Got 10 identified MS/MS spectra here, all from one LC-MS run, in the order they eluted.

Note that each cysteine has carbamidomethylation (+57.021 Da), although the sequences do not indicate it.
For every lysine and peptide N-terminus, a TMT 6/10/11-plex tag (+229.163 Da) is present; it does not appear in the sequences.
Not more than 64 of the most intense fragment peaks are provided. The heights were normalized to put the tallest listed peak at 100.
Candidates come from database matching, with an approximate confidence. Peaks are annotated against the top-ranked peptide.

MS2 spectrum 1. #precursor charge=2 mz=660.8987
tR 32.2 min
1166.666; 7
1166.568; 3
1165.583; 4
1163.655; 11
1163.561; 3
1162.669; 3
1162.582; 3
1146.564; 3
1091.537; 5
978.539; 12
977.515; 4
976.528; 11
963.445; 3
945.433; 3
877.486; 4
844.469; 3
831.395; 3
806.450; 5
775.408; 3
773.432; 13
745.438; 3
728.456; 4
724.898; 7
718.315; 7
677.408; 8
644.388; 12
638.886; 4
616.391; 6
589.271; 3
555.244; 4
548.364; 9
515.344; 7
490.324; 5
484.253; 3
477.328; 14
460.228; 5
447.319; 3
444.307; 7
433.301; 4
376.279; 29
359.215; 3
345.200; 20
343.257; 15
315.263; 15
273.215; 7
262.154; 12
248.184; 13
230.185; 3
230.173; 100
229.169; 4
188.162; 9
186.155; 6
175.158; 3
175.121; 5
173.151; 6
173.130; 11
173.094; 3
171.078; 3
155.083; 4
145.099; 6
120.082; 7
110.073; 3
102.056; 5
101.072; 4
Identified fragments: {"376.28": "y(1)", "477.33": "y(2)", "548.36": "y(3)", "677.41": "y(4)", "806.45": "y(5)", "877.49": "y(6)", "978.54": "y(7)", "343.26": "b(1)", "444.31": "b(2)", "515.34": "b(3)", "644.39": "b(4)", "773.43": "b(5)", "844.47": "b(6)", "315.26": "a(1)", "616.39": "a(4)", "745.44": "a(5)", "102.06": "immonium E", "230.17": "intact tag"}
Call: ITAEEATK, 99%
Precursor mass error: +9.5 ppm; Matched intensity: 51%; Backbone bonds with an ion: 7 of 7; Order not fixed by the main ion series: none

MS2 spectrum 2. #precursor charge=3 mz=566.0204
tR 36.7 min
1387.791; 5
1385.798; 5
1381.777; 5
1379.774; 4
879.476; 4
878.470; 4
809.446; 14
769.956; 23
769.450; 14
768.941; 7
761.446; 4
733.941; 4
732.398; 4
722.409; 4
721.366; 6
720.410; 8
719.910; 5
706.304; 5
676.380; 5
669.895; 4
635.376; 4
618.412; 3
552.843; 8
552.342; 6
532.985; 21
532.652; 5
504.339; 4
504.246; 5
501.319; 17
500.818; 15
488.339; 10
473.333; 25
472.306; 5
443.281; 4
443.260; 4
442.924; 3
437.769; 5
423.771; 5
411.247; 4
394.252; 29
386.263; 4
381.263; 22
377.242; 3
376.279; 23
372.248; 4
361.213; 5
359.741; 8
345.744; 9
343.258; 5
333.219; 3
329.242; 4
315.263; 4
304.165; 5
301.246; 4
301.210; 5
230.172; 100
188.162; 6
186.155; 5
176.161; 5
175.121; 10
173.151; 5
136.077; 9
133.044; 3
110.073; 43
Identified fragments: {"376.28": "y(1)", "618.41": "y(3)", "488.34": "y(4) 2+", "301.21": "b(1)", "372.25": "b(2)", "443.28": "b(3)", "136.08": "immonium Y", "230.17": "intact tag"}
Call: AAAYDKLEK, 90%
Precursor mass error: +12.8 ppm; Matched intensity: 26%; Backbone bonds with an ion: 6 of 8; Order not fixed by the main ion series: Y4-D5, L7-E8

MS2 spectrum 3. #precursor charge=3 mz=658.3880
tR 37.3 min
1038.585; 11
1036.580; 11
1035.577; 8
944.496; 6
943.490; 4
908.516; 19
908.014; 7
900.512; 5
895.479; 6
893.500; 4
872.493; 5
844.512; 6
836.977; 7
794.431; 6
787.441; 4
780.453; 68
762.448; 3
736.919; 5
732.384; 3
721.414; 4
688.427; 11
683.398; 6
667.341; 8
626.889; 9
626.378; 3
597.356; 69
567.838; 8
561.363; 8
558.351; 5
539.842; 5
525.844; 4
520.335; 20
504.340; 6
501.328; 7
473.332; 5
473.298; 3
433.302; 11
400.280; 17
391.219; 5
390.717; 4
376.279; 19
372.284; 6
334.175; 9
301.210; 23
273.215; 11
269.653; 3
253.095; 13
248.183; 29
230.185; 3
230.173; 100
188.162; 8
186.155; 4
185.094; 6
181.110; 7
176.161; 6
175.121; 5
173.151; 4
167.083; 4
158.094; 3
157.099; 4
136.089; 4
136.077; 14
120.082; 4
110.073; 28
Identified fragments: {"376.28": "y(1)", "433.30": "y(2)", "520.34": "y(3)", "683.40": "y(4)", "780.45": "y(5)", "895.48": "y(6)", "736.92": "y(9) 2+", "787.44": "y(10) 2+", "836.98": "y(11) 2+", "301.21": "b(1)", "400.28": "b(2)", "501.33": "b(3)", "558.35": "b(4)", "721.41": "b(5)", "539.84": "b(6) 2+", "597.36": "b(7) 2+", "762.45": "y(5)-H2O", "273.22": "a(1)", "372.28": "a(2)", "473.33": "a(3)", "473.30": "internal-KD", "136.08": "immonium Y", "230.17": "intact tag"}
Call: AVTGYKDPYSGK, 99%
Precursor mass error: +9.3 ppm; Matched intensity: 58%; Backbone bonds with an ion: 11 of 11; Order not fixed by the main ion series: none

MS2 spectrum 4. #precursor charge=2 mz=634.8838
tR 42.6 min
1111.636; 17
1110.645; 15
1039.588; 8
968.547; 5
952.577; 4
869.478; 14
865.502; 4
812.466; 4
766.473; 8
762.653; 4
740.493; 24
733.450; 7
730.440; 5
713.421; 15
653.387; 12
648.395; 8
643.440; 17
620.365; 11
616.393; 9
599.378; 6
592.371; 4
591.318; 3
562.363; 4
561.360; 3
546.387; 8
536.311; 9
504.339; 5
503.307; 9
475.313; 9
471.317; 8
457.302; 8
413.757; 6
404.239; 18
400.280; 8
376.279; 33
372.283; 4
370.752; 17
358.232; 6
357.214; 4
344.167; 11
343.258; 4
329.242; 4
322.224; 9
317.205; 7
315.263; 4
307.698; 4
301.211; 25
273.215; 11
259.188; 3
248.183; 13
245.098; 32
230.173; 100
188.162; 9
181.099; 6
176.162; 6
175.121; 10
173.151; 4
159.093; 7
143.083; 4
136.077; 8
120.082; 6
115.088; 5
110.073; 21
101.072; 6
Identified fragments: {"376.28": "y(1)", "536.31": "y(2)", "812.47": "y(4)", "869.48": "y(5)", "968.55": "y(6)", "301.21": "b(1)", "400.28": "b(2)", "457.30": "b(3)", "620.37": "b(4)", "733.45": "b(5)", "273.22": "a(1)", "372.28": "a(2)", "592.37": "a(4)", "136.08": "immonium Y", "230.17": "intact tag"}
Call: AVGYICK, 99%
Precursor mass error: +13.1 ppm; Matched intensity: 37%; Backbone bonds with an ion: 6 of 6; Order not fixed by the main ion series: none

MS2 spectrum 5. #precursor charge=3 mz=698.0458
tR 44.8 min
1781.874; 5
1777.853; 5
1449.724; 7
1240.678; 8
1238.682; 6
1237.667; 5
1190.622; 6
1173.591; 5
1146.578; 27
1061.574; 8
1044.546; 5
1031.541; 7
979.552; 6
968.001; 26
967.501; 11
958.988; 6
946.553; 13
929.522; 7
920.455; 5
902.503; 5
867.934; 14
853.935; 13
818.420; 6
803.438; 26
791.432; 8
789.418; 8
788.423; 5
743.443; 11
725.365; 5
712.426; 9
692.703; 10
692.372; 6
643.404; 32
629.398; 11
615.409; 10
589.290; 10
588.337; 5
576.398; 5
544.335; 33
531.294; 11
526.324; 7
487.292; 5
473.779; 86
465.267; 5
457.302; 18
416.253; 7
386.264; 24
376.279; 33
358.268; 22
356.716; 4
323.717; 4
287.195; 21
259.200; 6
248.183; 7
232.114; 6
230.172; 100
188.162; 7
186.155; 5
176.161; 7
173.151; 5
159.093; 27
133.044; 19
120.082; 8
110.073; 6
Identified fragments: {"376.28": "y(1)", "323.72": "y(3) 2+", "946.55": "y(5)", "473.78": "y(5) 2+", "1061.57": "y(6)", "531.29": "y(6) 2+", "1190.62": "y(7)", "1449.72": "y(9)", "725.37": "y(9) 2+", "818.42": "y(11) 2+", "853.94": "y(12) 2+", "287.20": "b(1)", "386.26": "b(2)", "457.30": "b(3)", "544.34": "b(4)", "643.40": "b(5)", "803.44": "b(6)", "902.50": "b(7)", "1031.54": "b(8)", "1146.58": "b(9)", "629.40": "y(3)-NH3", "743.44": "y(4)-NH3", "929.52": "y(5)-NH3", "465.27": "y(5)-NH3 2+", "1044.55": "y(6)-NH3", "1173.59": "y(7)-NH3", "526.32": "b(4)-H2O", "259.20": "a(1)", "358.27": "a(2)", "615.41": "a(5)", "692.37": "precursor-NH3 3+", "133.04": "immonium C(cam)", "159.09": "immonium W", "230.17": "intact tag", "692.70": "precursor-NH3 3+ isotope"}
Call: GVASVCVEDWNNRK, 99%
Precursor mass error: +10.4 ppm; Matched intensity: 75%; Backbone bonds with an ion: 11 of 13; Order not fixed by the main ion series: W10-N11, N12-R13

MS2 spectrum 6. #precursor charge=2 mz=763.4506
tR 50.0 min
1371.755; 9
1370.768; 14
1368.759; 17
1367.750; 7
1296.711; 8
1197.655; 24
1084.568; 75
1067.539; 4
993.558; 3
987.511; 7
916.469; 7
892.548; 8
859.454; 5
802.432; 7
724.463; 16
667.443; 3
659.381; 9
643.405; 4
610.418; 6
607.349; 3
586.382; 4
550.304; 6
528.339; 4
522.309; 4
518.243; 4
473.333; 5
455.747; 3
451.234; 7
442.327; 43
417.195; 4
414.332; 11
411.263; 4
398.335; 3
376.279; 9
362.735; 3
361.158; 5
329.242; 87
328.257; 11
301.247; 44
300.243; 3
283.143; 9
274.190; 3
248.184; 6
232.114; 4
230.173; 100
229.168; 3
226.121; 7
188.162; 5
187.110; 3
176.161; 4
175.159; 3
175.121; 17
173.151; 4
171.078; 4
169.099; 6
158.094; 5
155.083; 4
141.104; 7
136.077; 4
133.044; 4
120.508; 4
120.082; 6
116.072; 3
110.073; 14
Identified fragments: {"175.12": "y(1)", "274.19": "y(2)", "802.43": "y(7)", "859.45": "y(8)", "916.47": "y(9)", "987.51": "y(10)", "1084.57": "y(11)", "1197.66": "y(12)", "329.24": "b(1)", "442.33": "b(2)", "610.42": "b(4)", "667.44": "b(5)", "724.46": "b(6)", "892.55": "b(8)", "158.09": "y(1)-NH3", "417.20": "y(3)-NH3", "518.24": "y(4)-NH3", "1067.54": "y(11)-NH3", "301.25": "a(1)", "414.33": "a(2)", "141.10": "internal-PA-CO", "155.08": "internal-GP", "169.10": "internal-PA", "226.12": "internal-PAG", "283.14": "internal-PAGG", "361.16": "internal-VTC", "451.23": "internal-PAGGPA", "133.04": "immonium C(cam)", "230.17": "intact tag"}
Call: VLPAGGPAVTCVR, 99%
Precursor mass error: +14.2 ppm; Matched intensity: 73%; Backbone bonds with an ion: 9 of 12; Order not fixed by the main ion series: P7-A8, V9-C11

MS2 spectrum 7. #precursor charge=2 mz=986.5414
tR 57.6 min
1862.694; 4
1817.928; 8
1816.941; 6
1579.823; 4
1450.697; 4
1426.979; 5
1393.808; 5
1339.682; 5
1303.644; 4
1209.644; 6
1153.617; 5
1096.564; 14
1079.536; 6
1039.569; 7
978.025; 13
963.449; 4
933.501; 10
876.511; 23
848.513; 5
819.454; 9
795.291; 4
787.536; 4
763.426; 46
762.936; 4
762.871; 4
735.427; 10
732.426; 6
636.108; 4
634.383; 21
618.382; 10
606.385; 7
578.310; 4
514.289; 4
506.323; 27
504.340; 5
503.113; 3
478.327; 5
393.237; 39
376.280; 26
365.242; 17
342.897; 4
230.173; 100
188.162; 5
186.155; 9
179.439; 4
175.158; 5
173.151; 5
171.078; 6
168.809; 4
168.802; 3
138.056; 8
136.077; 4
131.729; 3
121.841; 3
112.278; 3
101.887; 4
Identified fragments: {"376.28": "y(1)", "504.34": "y(2)", "618.38": "y(3)", "732.43": "y(4)", "819.45": "y(5)", "933.50": "y(6)", "1096.56": "y(7)", "1209.64": "y(8)", "1579.82": "y(11)", "393.24": "b(1)", "506.32": "b(2)", "634.38": "b(3)", "763.43": "b(4)", "876.51": "b(5)", "1039.57": "b(6)", "1153.62": "b(7)", "1079.54": "y(7)-NH3", "365.24": "a(1)", "478.33": "a(2)", "606.39": "a(3)", "735.43": "a(4)", "848.51": "a(5)", "978.03": "precursor-NH3 2+", "136.08": "immonium Y", "230.17": "intact tag"}
Call: YLQEIYNSNNQK, 99%
Precursor mass error: +10.9 ppm; Matched intensity: 75%; Backbone bonds with an ion: 11 of 11; Order not fixed by the main ion series: none

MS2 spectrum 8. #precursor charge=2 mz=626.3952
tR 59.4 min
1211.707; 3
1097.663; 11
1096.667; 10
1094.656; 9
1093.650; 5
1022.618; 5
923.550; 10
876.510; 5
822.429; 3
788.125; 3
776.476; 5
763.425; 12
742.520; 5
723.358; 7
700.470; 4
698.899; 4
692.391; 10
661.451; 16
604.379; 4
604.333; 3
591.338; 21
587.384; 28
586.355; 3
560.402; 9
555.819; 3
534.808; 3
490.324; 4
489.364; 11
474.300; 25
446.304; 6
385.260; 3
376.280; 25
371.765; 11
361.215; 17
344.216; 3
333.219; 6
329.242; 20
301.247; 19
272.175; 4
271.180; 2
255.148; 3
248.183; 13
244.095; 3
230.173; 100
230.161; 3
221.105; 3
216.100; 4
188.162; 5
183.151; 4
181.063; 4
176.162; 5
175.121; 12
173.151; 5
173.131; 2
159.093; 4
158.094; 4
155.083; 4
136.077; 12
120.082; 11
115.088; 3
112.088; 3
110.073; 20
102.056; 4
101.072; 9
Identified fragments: {"376.28": "y(1)", "489.36": "y(2)", "560.40": "y(3)", "661.45": "y(4)", "776.48": "y(5)", "923.55": "y(6)", "329.24": "b(1)", "591.34": "b(3)", "692.39": "b(4)", "763.43": "b(5)", "876.51": "b(6)", "301.25": "a(1)", "120.08": "immonium F", "230.17": "intact tag"}
Call: VFDTALK, 99%
Precursor mass error: +9.4 ppm; Matched intensity: 46%; Backbone bonds with an ion: 6 of 6; Order not fixed by the main ion series: none

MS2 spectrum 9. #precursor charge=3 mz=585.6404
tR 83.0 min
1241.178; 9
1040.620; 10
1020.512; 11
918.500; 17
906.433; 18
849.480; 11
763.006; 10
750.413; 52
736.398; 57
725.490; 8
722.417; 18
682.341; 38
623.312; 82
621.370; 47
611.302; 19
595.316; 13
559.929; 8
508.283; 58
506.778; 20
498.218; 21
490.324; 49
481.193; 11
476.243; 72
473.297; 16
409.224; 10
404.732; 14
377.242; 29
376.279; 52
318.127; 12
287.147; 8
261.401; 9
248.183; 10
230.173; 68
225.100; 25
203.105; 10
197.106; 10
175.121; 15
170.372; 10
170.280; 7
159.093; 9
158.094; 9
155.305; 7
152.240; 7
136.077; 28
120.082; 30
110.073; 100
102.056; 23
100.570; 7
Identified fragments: {"175.12": "y(1)", "498.22": "y(3)", "611.30": "y(4)", "682.34": "y(5)", "906.43": "y(7)", "476.24": "b(2)", "623.31": "b(3)", "736.40": "b(4)", "849.48": "b(5)", "158.09": "y(1)-NH3", "318.13": "y(2)-NH3", "481.19": "y(3)-NH3", "918.50": "b(6)-H2O", "595.32": "a(3)", "197.11": "internal-SH-CO", "225.10": "internal-SH", "409.22": "internal-LSHA", "110.07": "immonium H", "120.08": "immonium F", "136.08": "immonium Y", "230.17": "intact tag"}
Call: MDFILSHALYCR, 99%
Precursor mass error: +8.4 ppm; Matched intensity: 56%; Backbone bonds with an ion: 8 of 11; Order not fixed by the main ion series: M1-D2, S6-H7, Y10-C11

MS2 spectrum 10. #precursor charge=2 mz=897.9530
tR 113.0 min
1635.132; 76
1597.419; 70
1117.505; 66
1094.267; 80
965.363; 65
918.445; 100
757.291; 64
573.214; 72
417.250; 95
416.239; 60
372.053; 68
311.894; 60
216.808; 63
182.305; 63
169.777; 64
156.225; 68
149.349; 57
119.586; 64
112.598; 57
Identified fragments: {"417.25": "y(3)", "416.24": "b(2)", "918.45": "b(6)"}
Call: ADEIEMIMTDLER, 90%
Precursor mass error: +9.6 ppm; Matched intensity: 19%; Backbone bonds with an ion: 3 of 12; Order not fixed by the main ion series: A1-D2, E3-M6, I7-D10, L11-R13

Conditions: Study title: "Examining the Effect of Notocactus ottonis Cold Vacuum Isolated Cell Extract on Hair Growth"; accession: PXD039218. Sample conditions: organism: Mus musculus; material: skin; treatment: vehicle (propylene glycol, ethanol, water); time: 1 week; fraction: 4. Protein cleavage by trypsin. Fragmentation was carried out by HCD, with Q Exactive as the instrument.